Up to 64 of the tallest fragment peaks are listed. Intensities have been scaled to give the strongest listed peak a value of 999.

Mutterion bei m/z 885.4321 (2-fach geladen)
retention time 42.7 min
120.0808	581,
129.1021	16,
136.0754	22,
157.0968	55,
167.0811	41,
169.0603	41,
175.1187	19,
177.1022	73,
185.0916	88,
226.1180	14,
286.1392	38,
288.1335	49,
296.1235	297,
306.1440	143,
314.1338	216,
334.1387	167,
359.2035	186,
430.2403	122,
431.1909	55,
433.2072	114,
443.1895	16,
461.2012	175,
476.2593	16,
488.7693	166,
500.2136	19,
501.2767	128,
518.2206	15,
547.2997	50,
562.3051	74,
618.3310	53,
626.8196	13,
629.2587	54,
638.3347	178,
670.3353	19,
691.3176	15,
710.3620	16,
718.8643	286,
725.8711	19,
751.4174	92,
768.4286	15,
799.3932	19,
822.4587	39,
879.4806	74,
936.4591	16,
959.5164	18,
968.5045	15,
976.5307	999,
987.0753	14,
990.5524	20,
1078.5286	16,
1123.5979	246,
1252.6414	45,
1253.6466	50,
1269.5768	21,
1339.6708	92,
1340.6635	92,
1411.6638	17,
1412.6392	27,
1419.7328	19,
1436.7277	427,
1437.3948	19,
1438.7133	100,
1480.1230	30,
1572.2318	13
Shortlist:
#1 (ac)-SGFPSEFPGALHAAPSR (0.99)
Precursor error: -2.1 ppm
Share of listed intensity explained: 87%
Bonds covered: 13 of 16
Precursor neutral mass: 1768.850 Da
Order taken from the database: S1-F3, P15-S16
Matched peaks: imm(F) 120.0808, int PS-CO 157.0968, int PS-H2O 167.0811, b2-H2O 169.0603, y1 175.1187, int PS 185.0916, int PGA 226.1180, int PSE-H2O 296.1235, a3 306.1440, int PSE 314.1338, b3 334.1387, y3 359.2035, y4 430.2403, b4 431.1909, int FPSE 461.2012, int PGALH 476.2593, y10++ 488.7693, b5-H2O 500.2136, y5 501.2767, b5 518.2206, int PGALHA 547.2997, y11++ 562.3051, y12++ 626.8196, b6-H2O 629.2587, y6 638.3347, y13++ 670.3353, y14++ 718.8643, y7 751.4174, y8 822.4587, y9 879.4806, y10 976.5307, y11 1123.5979, y12 1252.6414, y12 isotope 1253.6466, b12 1269.5768, y13 1339.6708, y13 isotope 1340.6635, b14 1411.6638, y14 1436.7277

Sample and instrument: The sample was prepared from Homo sapiens. Fragmentation used: HCD.